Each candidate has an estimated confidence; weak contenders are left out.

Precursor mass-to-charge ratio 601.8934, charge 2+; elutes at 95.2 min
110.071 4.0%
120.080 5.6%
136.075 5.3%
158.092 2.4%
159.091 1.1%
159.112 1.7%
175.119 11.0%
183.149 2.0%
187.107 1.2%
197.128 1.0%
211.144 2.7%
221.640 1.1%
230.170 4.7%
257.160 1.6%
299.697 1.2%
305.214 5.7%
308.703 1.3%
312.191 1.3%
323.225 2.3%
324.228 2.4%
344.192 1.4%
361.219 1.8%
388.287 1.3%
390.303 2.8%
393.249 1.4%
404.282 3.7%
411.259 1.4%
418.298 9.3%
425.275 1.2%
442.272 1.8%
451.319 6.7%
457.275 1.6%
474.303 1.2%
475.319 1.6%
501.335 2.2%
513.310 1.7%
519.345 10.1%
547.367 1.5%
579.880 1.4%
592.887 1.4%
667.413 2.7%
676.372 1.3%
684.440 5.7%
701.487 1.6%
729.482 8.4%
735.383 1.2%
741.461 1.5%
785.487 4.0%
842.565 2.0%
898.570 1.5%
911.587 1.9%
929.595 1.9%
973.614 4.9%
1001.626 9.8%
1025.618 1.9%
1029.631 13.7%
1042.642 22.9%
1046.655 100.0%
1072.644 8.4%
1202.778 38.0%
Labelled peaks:
y_1 +R	175.119
y_3 +SV	361.219
y_4 +L	474.303
y_6 +PL	684.440
y_7 +T	785.487
y_7++	393.249
b_1 +(+304.21)-L	418.298
b_2 +T	519.345
b_4 +PL	729.482
b_5 +L	842.565
b_6 +S	929.595
y_1-NH3	158.092
y_2-NH3	257.160
y_3-NH3	344.192
y_4-NH3	457.275
y_6-NH3	667.413
b_2-H2O	501.335
b_6-H2O	911.587
a_1	390.303
a_4	701.487
p-H2O++	592.887
p	1202.778
internal TPL	312.191
internal PLL	324.228
internal PLLS	411.259
internal TPLL	425.275
whole tag	305.214
First choice: (+304.21)-LTPLLSVR
Assignment confidence: secure, 99%
Modified residues: a TMTpro tag on the N-terminus | Chemical formula: C49[13C]7H100N12[15N]2O14 | Theoretical neutral mass: 1201.7719 Da | Precursor mass error: +0.3 ppm | Backbone bonds with an ion: 6 of 7 | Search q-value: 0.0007 | Protein: Serrate RNA effector molecule homolog (Srrt, Q99MR6) | Residues: 669-676 | Taxon: Mus musculus | Precursor neutral mass: 1201.772 Da

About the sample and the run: Organism(s): Mus musculus. Conditions of this sample: material: chondrocytes; extract: total protein (unenriched); fraction: 09. For digestion, trypsin was used. Instrument = Orbitrap Fusion Lumos.